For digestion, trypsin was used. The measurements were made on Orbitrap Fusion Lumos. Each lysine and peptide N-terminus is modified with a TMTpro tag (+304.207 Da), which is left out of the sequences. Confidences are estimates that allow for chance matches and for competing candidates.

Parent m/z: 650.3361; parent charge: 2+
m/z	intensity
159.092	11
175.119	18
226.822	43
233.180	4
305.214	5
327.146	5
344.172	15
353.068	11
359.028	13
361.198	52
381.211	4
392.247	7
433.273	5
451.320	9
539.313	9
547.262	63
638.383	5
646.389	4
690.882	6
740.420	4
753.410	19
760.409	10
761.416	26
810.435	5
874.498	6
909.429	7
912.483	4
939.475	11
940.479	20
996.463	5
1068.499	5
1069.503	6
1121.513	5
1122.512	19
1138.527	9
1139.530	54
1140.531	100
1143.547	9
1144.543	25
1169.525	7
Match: SFVDGEWR [0.99]
Modified residues: only the fixed ones | Explained intensity: 34% | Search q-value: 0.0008 | Neutral mass: 1298.658 Da | Residues whose order the peaks leave open: none
Matched peaks:
mz,ion
175.119,y1
361.198,y2
547.262,y4
392.247,b1
539.313,b2
638.383,b3
753.410,b4
810.435,b5
939.475,b6
344.172,y2-17
159.092,imm(W)
305.214,cleaved tag